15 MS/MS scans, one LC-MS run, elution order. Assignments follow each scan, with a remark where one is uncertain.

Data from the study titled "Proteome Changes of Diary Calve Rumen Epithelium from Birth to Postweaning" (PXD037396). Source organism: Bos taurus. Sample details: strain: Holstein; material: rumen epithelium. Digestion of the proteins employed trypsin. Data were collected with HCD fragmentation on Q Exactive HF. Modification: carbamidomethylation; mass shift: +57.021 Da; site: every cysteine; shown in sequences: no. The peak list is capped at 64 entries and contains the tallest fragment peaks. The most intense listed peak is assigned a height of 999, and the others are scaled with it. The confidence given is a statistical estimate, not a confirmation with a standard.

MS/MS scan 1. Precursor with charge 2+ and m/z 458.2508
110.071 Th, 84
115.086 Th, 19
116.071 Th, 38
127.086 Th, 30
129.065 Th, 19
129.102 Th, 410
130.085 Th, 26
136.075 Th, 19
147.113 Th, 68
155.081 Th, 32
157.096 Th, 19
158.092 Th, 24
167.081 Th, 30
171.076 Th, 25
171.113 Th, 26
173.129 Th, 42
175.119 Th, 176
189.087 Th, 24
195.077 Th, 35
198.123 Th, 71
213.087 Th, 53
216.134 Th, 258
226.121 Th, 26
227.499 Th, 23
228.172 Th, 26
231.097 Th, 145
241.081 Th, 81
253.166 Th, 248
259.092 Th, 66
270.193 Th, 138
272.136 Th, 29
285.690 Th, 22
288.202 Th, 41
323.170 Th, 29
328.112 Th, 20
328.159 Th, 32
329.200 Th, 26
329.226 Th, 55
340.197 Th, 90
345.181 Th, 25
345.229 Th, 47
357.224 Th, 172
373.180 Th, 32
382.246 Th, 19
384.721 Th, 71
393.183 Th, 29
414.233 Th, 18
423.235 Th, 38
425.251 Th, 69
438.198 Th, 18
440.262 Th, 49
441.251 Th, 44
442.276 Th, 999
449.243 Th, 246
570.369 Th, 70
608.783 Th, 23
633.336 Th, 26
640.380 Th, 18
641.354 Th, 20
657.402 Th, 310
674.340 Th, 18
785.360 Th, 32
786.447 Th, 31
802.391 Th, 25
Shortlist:
  EESKPGLR (99%)
Modified residues: none; Error: +5.3 ppm; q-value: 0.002; Cleavage: one end was not made by the enzyme
Labelled peaks:
  175.119 y1 +R
  288.202 y2 +L
  345.229 y3 +G
  442.276 y4 +P
  570.369 y5 +K
  285.690 y5^2
  657.402 y6 +S
  329.200 y6^2
  786.447 y7 +E
  259.092 b2 +EE
  158.092 y1-NH3
  270.193 y2-H2O
  425.251 y4-NH3
  640.380 y6-NH3
  384.721 y7-H2O^2
  241.081 b2-H2O
  328.112 b3-H2O
  231.097 a2
  449.243 precursor-H2O^2
  127.086 internal PG-CO
  155.081 internal PG
  171.113 internal GL
  198.123 internal SK-H2O
  216.134 internal SK

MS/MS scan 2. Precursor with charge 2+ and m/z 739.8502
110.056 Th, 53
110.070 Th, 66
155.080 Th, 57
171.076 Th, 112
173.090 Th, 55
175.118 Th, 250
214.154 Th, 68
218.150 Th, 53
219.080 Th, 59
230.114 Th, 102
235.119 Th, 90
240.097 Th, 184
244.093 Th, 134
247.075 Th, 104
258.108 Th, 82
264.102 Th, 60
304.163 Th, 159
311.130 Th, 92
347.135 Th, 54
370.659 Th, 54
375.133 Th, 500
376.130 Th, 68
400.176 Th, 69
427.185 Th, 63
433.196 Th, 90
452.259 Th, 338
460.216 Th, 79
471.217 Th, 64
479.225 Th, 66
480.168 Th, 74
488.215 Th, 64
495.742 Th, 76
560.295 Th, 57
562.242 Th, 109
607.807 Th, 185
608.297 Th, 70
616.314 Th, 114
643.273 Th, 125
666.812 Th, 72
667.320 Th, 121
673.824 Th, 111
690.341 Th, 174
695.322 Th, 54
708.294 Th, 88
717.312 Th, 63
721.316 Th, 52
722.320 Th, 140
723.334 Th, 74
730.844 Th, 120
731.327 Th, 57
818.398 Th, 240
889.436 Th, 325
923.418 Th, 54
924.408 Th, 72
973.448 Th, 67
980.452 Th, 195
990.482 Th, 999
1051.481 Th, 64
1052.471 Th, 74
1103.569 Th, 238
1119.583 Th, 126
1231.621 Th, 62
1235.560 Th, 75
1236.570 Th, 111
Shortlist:
  MDQITAQKEEER via the M+1 peak (99%)
Modified residues: none; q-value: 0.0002
Labelled peaks:
  175.118 y1 +R
  304.163 y2 +E
  433.196 y3 +E
  562.242 y4 +E
  690.341 y5 +K
  818.398 y6 +Q
  889.436 y7 +A
  990.482 y8 +T
  495.742 y8^2
  1103.569 y9 +I
  1231.621 y10 +Q
  616.314 y10^2
  673.824 y11^2 +D
  247.075 b2 +MD
  375.133 b3 +Q
  488.215 b4 +I
  973.448 y8-NH3
  607.807 y10-NH3^2
  643.273 b6-NH3
  219.080 a2
  347.135 a3
  730.844 precursor-NH3^2
  155.080 internal TA-H2O
  173.090 internal TA
  244.093 internal DQ

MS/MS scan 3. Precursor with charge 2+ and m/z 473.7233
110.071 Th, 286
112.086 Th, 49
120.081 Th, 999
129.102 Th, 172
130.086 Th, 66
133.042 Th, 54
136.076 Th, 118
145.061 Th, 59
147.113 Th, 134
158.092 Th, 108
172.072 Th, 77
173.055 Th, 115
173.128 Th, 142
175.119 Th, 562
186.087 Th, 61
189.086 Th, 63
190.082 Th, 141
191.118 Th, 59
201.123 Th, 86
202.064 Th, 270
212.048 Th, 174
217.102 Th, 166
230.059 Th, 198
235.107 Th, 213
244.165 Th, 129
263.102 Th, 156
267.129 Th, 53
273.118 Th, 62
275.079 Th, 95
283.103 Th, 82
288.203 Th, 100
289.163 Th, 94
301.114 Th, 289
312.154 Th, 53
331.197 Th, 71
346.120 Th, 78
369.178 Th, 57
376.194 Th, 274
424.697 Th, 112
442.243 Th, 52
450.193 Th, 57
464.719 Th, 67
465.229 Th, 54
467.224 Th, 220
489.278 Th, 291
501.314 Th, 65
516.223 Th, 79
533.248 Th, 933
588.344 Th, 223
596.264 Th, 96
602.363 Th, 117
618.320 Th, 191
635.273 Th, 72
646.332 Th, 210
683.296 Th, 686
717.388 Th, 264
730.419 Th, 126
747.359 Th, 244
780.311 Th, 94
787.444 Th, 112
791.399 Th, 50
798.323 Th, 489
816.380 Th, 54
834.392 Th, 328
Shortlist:
  N[Deamidated]GQLPCTR (95%)
Modified residues: deamidation on N1; Error: -1.9 ppm; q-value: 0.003
Labelled peaks:
  175.119 y1 +R
  533.248 y4 +PCT
  267.129 y4^2
  646.332 y5 +L
  173.055 b2 +N[Deamidated]G
  301.114 b3 +Q
  158.092 y1-NH3
  516.223 y4-NH3
  283.103 b3-H2O
  145.061 a2
  273.118 a3
  464.719 precursor-H2O^2
  112.086 imm(R-NH3)
  133.042 imm(C(cam))

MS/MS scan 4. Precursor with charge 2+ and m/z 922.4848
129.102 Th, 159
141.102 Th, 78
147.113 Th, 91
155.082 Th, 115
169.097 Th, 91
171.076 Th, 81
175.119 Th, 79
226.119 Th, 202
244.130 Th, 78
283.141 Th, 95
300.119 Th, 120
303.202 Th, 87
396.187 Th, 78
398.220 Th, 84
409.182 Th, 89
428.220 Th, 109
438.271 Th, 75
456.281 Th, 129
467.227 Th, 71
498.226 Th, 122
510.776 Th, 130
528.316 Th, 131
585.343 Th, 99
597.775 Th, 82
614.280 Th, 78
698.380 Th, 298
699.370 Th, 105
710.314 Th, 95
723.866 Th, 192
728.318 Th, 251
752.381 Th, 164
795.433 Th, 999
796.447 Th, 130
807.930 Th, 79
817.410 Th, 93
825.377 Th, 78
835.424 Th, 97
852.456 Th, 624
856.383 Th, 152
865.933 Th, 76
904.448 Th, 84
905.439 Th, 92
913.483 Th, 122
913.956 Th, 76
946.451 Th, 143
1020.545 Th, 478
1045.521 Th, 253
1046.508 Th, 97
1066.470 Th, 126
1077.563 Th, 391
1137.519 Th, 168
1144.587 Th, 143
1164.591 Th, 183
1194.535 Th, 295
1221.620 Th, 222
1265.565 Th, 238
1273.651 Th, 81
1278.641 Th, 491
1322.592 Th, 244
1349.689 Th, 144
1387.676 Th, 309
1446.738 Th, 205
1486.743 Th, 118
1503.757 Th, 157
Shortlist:
  IDKVNEVVETNRPDSK via the M+1 peak (98%)
Modified residues: none; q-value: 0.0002
Labelled peaks:
  147.113 y1 +K
  817.410 y7
  946.451 y8 +E
  1045.521 y9 +V
  1144.587 y10 +V
  1273.651 y11 +E
  1387.676 y12 +N
  1486.743 y13 +V
  807.930 y14^2 +K
  456.281 b4
  699.370 b6 +NE
  129.102 y1-H2O
  428.220 y4-H2O
  438.271 b4-H2O
  913.483 precursor-NH3^2

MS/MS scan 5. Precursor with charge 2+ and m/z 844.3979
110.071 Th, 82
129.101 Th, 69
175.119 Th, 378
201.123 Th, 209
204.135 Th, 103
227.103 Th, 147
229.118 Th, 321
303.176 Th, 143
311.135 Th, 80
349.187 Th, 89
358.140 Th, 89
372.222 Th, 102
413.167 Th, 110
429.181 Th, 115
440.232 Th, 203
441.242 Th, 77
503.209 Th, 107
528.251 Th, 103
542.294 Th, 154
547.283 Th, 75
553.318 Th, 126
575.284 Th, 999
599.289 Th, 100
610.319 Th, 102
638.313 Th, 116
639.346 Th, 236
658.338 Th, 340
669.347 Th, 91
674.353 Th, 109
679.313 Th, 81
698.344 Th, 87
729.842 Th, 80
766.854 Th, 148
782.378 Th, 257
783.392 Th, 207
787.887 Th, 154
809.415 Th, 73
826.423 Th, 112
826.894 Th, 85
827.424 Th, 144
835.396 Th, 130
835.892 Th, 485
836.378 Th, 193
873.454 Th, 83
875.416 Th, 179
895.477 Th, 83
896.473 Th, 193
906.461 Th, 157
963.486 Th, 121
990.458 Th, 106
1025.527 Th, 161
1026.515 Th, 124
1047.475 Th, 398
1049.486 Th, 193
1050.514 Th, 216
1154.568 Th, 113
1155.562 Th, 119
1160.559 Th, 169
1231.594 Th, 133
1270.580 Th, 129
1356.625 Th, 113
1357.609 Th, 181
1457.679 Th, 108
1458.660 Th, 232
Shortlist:
  EAQQALGN[Deamidated]AAADATEAR (90%)
Modified residues: deamidation on N8; Error: +0.2 ppm; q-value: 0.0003
Labelled peaks:
  175.119 y1 +R
  547.283 y5
  875.416 y9
  990.458 y10 +N[Deamidated]
  1047.475 y11 +G
  1160.559 y12 +L
  1231.594 y13 +A
  528.251 b5
  698.344 b7 +LG
  311.135 b3-H2O
  835.396 precursor-H2O^2
  835.892 precursor-NH3^2

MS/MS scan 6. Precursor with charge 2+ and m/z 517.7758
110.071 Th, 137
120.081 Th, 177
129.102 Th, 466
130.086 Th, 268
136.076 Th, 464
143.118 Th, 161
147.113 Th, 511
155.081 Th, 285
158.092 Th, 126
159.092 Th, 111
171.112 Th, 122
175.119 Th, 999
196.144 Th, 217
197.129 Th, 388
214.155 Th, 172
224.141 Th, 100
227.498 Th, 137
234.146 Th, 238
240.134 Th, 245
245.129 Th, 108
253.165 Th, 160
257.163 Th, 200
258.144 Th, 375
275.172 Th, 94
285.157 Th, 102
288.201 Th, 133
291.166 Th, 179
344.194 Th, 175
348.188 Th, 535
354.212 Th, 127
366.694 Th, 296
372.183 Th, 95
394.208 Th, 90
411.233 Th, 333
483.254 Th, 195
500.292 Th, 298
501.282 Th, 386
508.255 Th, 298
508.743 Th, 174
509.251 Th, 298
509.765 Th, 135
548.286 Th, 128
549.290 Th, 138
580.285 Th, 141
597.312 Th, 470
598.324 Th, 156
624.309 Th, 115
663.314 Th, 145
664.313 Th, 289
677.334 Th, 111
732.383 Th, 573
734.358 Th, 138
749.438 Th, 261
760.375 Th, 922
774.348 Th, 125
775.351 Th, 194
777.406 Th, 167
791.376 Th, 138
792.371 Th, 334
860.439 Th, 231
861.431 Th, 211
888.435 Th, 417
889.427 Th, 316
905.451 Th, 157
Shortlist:
  [Delta:H(2)C(2)]-IRDWYQK (55%)
  none of these (45%)
Labelled peaks:
  147.113 y1 +K
  275.172 y2 +Q
  624.309 y4 +WY
  411.233 b3 +[Delta:H(2)C(2)]-IRD
  597.312 b4 +W
  760.375 b5 +Y
  888.435 b6 +Q
  129.102 y1-H2O
  130.086 y1-NH3
  258.144 y2-NH3
  394.208 b3-NH3
  580.285 b4-NH3
  372.183 b5-NH3^2
  732.383 a5
  860.439 a6
  136.076 imm(Y)
  159.092 imm(W)

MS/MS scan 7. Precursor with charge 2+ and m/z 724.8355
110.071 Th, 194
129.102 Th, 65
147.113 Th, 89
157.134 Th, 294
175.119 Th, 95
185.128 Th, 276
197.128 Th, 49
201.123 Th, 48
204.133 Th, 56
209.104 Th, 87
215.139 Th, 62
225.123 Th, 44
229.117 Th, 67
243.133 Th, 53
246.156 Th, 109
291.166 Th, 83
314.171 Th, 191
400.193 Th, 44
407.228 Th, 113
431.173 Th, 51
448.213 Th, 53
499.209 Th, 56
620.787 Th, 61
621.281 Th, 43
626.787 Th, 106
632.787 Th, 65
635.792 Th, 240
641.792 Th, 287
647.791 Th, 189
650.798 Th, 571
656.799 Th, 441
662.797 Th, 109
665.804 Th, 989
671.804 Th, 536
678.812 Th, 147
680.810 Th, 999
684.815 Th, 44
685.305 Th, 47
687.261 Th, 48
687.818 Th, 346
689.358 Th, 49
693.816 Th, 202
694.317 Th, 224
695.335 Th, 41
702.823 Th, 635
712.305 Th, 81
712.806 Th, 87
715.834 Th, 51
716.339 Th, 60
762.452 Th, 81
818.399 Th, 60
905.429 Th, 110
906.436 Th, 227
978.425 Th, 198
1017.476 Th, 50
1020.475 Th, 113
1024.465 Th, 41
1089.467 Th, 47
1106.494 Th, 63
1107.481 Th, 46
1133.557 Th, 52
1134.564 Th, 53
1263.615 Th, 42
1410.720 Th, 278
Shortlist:
  LDIQ[Deamidated]CEQLSDAR (75%)
  LDIQCEQLSDAR via the M+1 peak (15%)
  none of these (10%)
The 1 Da shift has two readings: isotope or deamidation.
Labelled peaks, assuming the first:
  175.119 y1 +R
  246.156 y2 +A
  448.213 y4 +SD
  689.358 y6 +QL
  818.399 y7 +E
  978.425 y8 +C
  1107.481 y9 +Q[Deamidated]
  229.117 b2 +LD
  1089.467 y9-H2O
  201.123 a2
  715.834 precursor-H2O^2
  716.339 precursor-H2O^2 iso1

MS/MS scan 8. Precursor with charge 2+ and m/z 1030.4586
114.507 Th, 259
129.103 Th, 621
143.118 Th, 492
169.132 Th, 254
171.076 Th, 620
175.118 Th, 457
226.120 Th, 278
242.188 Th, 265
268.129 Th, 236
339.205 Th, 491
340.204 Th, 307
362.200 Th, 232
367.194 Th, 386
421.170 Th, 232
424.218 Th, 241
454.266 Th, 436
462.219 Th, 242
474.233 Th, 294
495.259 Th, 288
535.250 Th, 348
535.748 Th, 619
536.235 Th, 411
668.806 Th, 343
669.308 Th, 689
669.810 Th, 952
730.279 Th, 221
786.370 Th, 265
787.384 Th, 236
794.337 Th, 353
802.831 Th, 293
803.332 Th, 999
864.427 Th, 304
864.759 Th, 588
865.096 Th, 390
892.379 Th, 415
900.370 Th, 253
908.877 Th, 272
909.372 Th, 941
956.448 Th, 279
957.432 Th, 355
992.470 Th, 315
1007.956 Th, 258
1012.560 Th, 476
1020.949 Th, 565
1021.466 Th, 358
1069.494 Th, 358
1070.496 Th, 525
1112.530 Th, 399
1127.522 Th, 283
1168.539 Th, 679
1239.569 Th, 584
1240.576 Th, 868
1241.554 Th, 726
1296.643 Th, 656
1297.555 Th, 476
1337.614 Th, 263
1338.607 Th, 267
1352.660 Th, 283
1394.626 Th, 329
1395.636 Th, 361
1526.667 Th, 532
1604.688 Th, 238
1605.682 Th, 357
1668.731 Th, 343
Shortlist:
  FSGELN[Deamidated]NEGCFSQQVNTK (35%)
  FSGELNN[Deamidated]EGCFSQQVNTK (20%)
  none of these (45%)
The peaks do not settle the modification site.
Labelled peaks, assuming the first:
  362.200 y3 +NTK
  1168.539 y10
  1526.667 y13 +N[Deamidated]NE
  421.170 b4
  892.379 b8
  129.103 y1-H2O
  787.384 y7-NH3
  1394.626 y12-NH3
  1021.466 precursor-H2O^2
  1395.636 y12-NH3 iso1

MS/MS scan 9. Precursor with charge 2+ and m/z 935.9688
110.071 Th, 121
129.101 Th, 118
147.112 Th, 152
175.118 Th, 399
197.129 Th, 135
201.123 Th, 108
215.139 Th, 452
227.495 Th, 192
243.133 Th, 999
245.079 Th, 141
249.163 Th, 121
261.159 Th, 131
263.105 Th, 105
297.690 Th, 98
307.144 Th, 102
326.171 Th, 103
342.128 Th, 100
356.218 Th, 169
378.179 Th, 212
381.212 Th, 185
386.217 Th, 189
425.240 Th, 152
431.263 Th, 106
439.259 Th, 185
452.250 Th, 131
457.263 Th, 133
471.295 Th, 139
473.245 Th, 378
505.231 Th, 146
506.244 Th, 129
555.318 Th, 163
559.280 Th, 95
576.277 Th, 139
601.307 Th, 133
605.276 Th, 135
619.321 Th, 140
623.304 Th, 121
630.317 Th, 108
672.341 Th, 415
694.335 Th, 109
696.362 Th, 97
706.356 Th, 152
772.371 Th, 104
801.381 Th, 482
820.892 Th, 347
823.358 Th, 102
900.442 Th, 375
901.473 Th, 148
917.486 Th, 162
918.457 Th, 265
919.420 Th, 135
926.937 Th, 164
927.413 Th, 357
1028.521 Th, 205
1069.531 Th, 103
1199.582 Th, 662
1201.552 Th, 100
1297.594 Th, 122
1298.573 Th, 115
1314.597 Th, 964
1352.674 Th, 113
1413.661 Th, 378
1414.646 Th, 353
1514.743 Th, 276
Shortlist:
  IELTVDGNQVEAQSPNR via the M+1 peak (99%)
Modified residues: none; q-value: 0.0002
Labelled peaks:
  175.118 y1 +R
  386.217 y3 +PN
  473.245 y4 +S
  601.307 y5 +Q
  672.341 y6 +A
  801.381 y7 +E
  900.442 y8 +V
  1028.521 y9 +Q
  1199.582 y11 +GN
  1314.597 y12 +D
  1413.661 y13 +V
  1514.743 y14 +T
  243.133 b2 +IE
  356.218 b3 +L
  457.263 b4 +T
  506.244 y9-NH3^2
  1297.594 y12-NH3
  439.259 b4-H2O
  215.139 a2
  926.937 precursor-NH3^2
  201.123 internal TV

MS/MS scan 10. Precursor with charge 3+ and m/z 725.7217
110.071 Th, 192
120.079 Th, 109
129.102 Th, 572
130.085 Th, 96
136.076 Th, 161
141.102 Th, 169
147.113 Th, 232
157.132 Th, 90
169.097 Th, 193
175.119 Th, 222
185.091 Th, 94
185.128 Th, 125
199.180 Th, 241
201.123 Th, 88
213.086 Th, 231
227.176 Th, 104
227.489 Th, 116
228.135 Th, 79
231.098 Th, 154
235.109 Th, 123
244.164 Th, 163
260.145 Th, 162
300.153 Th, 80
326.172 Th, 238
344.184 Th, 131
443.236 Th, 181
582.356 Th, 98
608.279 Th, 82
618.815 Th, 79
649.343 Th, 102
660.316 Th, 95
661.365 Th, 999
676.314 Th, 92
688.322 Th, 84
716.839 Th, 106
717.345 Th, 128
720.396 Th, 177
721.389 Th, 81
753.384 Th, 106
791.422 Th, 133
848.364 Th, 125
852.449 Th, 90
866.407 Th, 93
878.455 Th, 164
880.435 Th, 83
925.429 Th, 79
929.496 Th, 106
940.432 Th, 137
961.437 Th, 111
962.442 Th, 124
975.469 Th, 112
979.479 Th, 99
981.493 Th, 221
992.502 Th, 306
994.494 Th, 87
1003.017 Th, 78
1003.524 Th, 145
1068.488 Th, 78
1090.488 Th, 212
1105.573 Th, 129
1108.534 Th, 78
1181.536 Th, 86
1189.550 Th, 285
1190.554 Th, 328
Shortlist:
  APPPVAYNPIHSPSYPPAAVK via the M+2 peak (60%)
  none of these (40%)
Labelled peaks:
  147.113 y1 +K
  582.356 y6
  929.496 y9 +PSY
  1003.017 y19^2
  169.097 b2 +AP
  129.102 y1-H2O
  130.085 y1-NH3
  994.494 y19-NH3^2
  1003.524 b10-NH3
  141.102 a2
  110.071 imm(H)
  136.076 imm(Y)

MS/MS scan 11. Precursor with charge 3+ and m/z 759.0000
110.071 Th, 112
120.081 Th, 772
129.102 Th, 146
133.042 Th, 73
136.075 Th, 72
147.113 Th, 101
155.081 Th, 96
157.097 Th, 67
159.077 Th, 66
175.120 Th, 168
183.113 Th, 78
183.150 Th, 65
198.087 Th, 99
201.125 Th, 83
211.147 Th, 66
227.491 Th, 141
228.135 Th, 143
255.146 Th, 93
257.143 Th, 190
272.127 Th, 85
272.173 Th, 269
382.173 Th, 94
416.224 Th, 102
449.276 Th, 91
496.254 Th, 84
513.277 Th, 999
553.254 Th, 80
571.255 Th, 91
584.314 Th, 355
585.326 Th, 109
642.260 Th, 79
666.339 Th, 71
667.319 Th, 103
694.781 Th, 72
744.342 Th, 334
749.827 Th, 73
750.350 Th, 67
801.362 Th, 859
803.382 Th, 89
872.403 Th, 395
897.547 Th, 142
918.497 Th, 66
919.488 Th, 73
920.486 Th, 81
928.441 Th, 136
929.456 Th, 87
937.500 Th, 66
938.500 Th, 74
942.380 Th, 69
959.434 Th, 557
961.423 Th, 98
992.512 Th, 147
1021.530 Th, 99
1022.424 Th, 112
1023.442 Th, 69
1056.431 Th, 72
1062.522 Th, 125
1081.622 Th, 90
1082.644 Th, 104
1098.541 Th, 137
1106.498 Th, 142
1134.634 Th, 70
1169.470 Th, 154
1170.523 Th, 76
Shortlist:
  INN[Deamidated]CKFDEFFSAGCAPGSPR (60%)
  none of these (40%)
Labelled peaks:
  175.120 y1 +R
  272.173 y2 +P
  416.224 y4 +GS
  513.277 y5 +P
  257.143 y5^2
  584.314 y6 +A
  744.342 y7 +C
  801.362 y8 +G
  872.403 y9 +A
  959.434 y10 +S
  1106.498 y11 +F
  228.135 b2 +IN
  1022.424 b8
  255.146 y2-NH3
  496.254 y5-NH3
  155.081 internal PG
  159.077 internal SA
  382.173 internal FFS
  120.081 imm(F)
  133.042 imm(C(cam))

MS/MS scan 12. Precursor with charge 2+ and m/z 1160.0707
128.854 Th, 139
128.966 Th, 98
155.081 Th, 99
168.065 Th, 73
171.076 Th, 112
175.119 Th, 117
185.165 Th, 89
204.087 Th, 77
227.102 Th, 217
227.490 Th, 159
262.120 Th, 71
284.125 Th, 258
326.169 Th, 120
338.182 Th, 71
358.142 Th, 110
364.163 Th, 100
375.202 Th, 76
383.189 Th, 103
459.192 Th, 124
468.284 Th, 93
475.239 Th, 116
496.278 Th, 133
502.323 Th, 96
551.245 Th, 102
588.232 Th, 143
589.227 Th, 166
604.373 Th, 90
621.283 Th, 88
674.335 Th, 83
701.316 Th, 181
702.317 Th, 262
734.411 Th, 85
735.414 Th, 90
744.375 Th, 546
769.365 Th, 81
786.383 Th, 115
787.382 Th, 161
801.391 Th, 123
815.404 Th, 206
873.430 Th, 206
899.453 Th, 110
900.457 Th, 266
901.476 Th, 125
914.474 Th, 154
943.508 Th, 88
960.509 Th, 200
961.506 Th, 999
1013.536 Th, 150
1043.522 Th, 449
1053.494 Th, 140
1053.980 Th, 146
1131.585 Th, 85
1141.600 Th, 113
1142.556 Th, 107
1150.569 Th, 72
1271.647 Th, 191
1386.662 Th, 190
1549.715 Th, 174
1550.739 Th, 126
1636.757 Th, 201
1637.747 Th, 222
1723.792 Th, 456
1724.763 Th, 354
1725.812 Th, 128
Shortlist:
  VLGPEVSSYDLDGLEPATHYR via the M+1 peak (99%)
Modified residues: none; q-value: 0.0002
Labelled peaks:
  175.119 y1 +R
  338.182 y2 +Y
  475.239 y3 +H
  744.375 y6 +PAT
  873.430 y7 +E
  1043.522 y9 +GL
  1271.647 y11 +LD
  1386.662 y12 +D
  1549.715 y13 +Y
  1636.757 y14 +S
  1723.792 y15 +S
  1053.494 y19^2
  496.278 b5
  914.474 b9-H2O
  1142.556 b11-H2O
  185.165 a2
  468.284 a5
  1150.569 precursor-H2O^2
  284.125 internal GPE
  326.169 internal PEV
  383.189 internal GPEV
  1637.747 y14 iso1

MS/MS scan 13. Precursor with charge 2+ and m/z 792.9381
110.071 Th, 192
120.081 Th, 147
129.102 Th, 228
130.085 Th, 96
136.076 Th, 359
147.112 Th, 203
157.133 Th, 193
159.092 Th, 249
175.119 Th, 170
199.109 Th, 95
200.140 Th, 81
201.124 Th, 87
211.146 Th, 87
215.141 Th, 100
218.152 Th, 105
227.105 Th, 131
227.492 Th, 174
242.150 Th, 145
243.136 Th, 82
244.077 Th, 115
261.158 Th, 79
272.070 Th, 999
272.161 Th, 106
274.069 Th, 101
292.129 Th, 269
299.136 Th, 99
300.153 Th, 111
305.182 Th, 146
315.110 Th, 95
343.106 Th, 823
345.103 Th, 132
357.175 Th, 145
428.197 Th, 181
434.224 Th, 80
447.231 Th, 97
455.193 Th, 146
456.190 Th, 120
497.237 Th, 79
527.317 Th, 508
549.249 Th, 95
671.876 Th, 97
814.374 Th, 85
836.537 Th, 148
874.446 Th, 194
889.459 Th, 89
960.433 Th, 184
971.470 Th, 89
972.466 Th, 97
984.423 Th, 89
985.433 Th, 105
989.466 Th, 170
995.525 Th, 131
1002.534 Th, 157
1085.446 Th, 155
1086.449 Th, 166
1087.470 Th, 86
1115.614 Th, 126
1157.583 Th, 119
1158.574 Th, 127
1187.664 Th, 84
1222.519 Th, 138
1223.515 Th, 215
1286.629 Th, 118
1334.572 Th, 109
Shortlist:
  LENLLLLDLQHNK and a sodium ion in place of a proton (+21.982 Da), position not fixed by the fragments (40%)
  none of these (60%)
Labelled peaks:
  147.112 y1 +K
  261.158 y2 +N
  889.459 y7
  1002.534 y8 +L
  1115.614 y9 +L
  671.876 y11^2 +NL
  243.136 b2 +LE
  357.175 b3 +N
  1187.664 b10
  129.102 y1-H2O
  130.085 y1-NH3
  215.141 a2
  110.071 imm(H)

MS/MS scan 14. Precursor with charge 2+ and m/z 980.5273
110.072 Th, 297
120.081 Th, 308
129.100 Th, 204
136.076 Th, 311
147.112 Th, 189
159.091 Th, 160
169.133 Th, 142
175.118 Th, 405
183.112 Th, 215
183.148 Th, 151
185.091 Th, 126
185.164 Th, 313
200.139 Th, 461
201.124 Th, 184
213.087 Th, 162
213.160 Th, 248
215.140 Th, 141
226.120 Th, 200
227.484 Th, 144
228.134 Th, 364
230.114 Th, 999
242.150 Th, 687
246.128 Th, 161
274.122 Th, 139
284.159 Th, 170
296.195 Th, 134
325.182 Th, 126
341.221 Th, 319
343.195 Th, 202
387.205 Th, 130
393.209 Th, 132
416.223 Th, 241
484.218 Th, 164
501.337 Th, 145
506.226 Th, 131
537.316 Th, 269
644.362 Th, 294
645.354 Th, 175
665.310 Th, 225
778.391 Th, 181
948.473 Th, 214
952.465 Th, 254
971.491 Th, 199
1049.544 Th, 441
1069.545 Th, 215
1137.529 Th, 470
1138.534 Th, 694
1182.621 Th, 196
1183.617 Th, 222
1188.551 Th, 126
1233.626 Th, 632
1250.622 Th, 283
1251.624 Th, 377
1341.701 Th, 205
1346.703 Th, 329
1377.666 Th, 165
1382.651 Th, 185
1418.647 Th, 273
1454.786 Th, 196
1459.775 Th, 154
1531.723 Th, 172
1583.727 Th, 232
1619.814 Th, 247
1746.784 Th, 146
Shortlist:
  QVICLLGDDSSTGIGILAK (90%)
Modified residues: only the fixed ones; Error: +2.7 ppm; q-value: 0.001
Labelled peaks:
  147.112 y1 +K
  501.337 y5
  1233.626 y13
  1346.703 y14 +L
  1459.775 y15 +L
  1619.814 y16 +C
  228.134 b2 +QV
  341.221 b3 +I
  1188.551 b11
  129.100 y1-H2O
  201.124 y2-NH3
  484.218 b4-NH3
  200.139 a2
  387.205 internal ICL

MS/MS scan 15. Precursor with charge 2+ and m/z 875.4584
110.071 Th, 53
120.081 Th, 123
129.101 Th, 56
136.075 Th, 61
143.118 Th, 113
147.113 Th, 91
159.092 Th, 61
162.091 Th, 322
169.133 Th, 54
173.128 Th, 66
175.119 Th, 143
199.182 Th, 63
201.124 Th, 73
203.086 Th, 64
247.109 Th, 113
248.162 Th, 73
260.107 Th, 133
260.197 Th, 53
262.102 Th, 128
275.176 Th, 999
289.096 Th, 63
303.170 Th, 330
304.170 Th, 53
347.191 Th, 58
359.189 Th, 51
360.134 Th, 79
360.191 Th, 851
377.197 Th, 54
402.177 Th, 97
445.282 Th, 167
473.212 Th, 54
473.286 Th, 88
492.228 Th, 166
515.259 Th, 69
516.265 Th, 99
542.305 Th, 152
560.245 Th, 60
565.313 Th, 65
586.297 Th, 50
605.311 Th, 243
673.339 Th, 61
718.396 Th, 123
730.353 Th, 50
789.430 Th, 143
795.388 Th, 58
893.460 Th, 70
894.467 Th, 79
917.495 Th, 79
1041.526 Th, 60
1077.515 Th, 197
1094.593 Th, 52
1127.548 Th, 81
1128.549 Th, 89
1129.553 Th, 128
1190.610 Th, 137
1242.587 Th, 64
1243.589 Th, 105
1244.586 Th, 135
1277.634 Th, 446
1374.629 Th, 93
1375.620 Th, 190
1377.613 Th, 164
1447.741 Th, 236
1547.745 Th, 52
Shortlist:
  [Delta:H(2)C(2)]-LYGISLCQAILDETK (80%)
  none of these (20%)
Labelled peaks:
  147.113 y1 +K
  248.162 y2 +T
  377.197 y3 +E
  492.228 y4 +D
  605.311 y5 +L
  718.396 y6 +I
  789.430 y7 +A
  917.495 y8 +Q
  1077.515 y9 +C
  1190.610 y10 +L
  1277.634 y11 +S
  1447.741 y13 +GI
  303.170 b2 +[Delta:H(2)C(2)]-LY
  360.191 b3 +G
  129.101 y1-H2O
  359.189 y3-H2O
  542.305 b5-H2O
  275.176 a2
  173.128 internal IS-CO
  201.124 internal IS
  289.096 internal CQ
  360.134 internal CQA
  402.177 internal LCQ
  473.212 internal LCQA
  136.075 imm(Y)